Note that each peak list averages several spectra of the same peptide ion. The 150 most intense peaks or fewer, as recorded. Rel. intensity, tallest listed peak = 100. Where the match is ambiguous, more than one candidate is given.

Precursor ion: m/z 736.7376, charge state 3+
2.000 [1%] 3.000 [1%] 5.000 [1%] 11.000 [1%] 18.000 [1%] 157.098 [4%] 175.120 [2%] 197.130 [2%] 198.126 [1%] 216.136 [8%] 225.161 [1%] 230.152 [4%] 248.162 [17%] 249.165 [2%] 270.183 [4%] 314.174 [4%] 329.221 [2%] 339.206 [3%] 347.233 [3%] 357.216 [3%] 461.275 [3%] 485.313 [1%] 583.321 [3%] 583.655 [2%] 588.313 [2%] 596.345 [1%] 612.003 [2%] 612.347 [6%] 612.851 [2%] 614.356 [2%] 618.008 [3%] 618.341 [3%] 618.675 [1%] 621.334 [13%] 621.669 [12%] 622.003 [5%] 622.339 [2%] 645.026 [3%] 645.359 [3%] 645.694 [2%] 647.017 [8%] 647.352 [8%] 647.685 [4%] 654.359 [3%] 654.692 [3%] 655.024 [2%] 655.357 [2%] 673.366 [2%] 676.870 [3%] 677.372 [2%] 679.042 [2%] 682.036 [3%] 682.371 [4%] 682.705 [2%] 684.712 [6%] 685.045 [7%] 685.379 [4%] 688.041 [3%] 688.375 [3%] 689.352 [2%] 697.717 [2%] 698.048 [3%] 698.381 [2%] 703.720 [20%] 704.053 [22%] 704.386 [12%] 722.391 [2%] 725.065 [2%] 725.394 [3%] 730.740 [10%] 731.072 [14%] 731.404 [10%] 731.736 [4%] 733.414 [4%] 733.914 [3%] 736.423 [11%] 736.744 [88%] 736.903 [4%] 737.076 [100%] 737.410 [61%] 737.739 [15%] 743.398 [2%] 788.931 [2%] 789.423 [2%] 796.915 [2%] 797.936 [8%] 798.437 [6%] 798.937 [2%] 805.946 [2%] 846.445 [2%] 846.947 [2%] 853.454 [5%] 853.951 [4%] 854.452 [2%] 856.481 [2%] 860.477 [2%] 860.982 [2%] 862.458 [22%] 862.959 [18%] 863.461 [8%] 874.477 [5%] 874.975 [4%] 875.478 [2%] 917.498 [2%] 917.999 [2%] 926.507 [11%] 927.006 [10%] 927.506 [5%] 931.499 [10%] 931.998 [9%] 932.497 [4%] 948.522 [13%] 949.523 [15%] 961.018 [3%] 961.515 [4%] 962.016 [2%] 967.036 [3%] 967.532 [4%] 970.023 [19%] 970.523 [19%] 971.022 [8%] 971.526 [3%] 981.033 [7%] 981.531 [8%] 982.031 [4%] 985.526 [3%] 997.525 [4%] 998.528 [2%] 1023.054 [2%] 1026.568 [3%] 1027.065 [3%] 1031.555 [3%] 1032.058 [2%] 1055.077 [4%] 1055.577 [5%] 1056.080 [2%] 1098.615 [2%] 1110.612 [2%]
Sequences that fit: {"VGLSKEEIELLGREGHNVTK": 0.99}
Modifications: none
Elemental formula: C95H162N28O32
From protein: Pseudouridine-5'-phosphate glycosidase (psuG, P33025)
Residues: 74-93
Species: Escherichia coli
Peak annotations:
737.076 precursor+++ 13C
736.744 precursor+++
737.410 precursor+++ 13C2
862.458 y15++
704.053 y19+++ 13C
703.720 y19+++
970.023 y17++
970.523 y17++ 13C
862.959 y15++ 13C
248.162 y2
737.739 precursor+++ 13C3
731.072 precursor-H2O+++ 13C
704.386 y19+++ 13C2
926.507 y16++
927.006 y16++ 13C
730.740 precursor-H2O+++
731.404 precursor-H2O+++ 13C2
931.499 b17++
931.998 b17++ 13C
647.352 y17+++ 13C
971.022 y17++ 13C2
216.136 int. SK
647.017 y17+++
863.461 y15++ 13C2
797.936 y14++
981.531 b18++ 13C
981.033 b18++
685.045 y18+++ 13C
684.712 y18+++
798.437 y14++ 13C
612.347 y11++
874.477 b16++
1055.577 y19++ 13C
853.454 y15-H2O++
927.506 y16++ 13C2
874.975 b16++ 13C
733.414 y13++
1055.077 y19++
731.736 precursor-H2O+++ 13C3
997.525 y9
932.497 b17++ 13C2
853.951 y15-H2O++ 13C
982.031 b18++ 13C2
230.152 y2-H2O
157.098 b2
647.685 y17+++ 13C2
270.183 b3
961.515 y17-NH3++
685.379 y18+++ 13C2
985.526 b9
357.216 b4
733.914 y13++ 13C
461.275 y4
971.526 y17++ 13C3
339.206 b4-H2O
1027.065 y18++ 13C
676.870 y12++
1026.568 y18++
347.233 y3
1031.555 b19++
961.018 y17-H2O++
612.851 y11++ 13C
1056.080 y19++ 13C2
743.398 b7
875.478 b16++ 13C2
614.356 b6
798.937 y14++ 13C2
789.423 y14-NH3++
917.999 y16-H2O++ 13C
1032.058 b19++ 13C
1110.612 y10
854.452 y15-H2O++ 13C2
962.016 y17-NH3++ 13C
917.498 y16-H2O++
677.372 y12++ 13C
998.528 y9 13C
249.165 y2 13C
856.481 b8
1098.615 b10
329.221 y3-H2O
788.931 y14-H2O++
805.946 b15++
596.345 b6-H2O
198.126 int. SK-H2O
485.313 b5

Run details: Organism of origin: Escherichia coli. Peptide fragmentation: HCD.